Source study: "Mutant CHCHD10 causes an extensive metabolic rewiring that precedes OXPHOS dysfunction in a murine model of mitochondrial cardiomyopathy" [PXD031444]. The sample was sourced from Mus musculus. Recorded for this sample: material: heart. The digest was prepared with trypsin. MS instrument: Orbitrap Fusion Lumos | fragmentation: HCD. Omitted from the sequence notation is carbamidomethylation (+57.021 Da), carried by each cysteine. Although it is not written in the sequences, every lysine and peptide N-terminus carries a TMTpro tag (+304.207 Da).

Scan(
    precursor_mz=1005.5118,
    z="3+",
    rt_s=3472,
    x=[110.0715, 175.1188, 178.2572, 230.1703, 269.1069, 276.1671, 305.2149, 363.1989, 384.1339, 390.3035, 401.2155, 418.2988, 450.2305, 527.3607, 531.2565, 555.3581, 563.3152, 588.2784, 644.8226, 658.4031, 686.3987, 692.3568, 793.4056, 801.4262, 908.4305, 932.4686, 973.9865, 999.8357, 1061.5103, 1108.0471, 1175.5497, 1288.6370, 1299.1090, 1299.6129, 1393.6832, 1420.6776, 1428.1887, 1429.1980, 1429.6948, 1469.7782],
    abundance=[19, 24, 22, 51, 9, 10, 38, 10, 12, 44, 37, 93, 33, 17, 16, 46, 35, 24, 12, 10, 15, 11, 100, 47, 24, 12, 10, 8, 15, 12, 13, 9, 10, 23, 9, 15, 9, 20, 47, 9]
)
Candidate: LHMDMENLQEEKDTEISSTR (0.99)
Mods: only the fixed ones
Molecular formula: C113[13C]14H210N30[15N]4O45S2
Precursor error: +5.1 ppm
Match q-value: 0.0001
Peak assignments:
m/z 793.4056: y7
m/z 418.2988: b1
m/z 801.4262: b4
m/z 555.3581: b2
m/z 390.3035: a1
m/z 305.2149: tag ion
m/z 401.2155: b4 2+
m/z 563.3152: y5
m/z 450.2305: y4
m/z 908.4305: y8
m/z 175.1188: y1
m/z 588.2784: b7 2+
m/z 1299.6129: y19 2+ M+1
m/z 110.0715: H immonium
m/z 527.3607: a2
m/z 531.2565: b6 2+
m/z 1061.5103: b6
m/z 686.3987: b3
m/z 1175.5497: b7
m/z 384.1339: internal HMD
m/z 644.8226: b8 2+
m/z 932.4686: b5
m/z 692.3568: y6
m/z 1299.1090: y19 2+
m/z 276.1671: y2
m/z 658.4031: a3
m/z 363.1989: y3
m/z 1469.7782: y10
m/z 269.1069: internal HM
m/z 1288.6370: b8
m/z 999.8357: prec-NH3 3+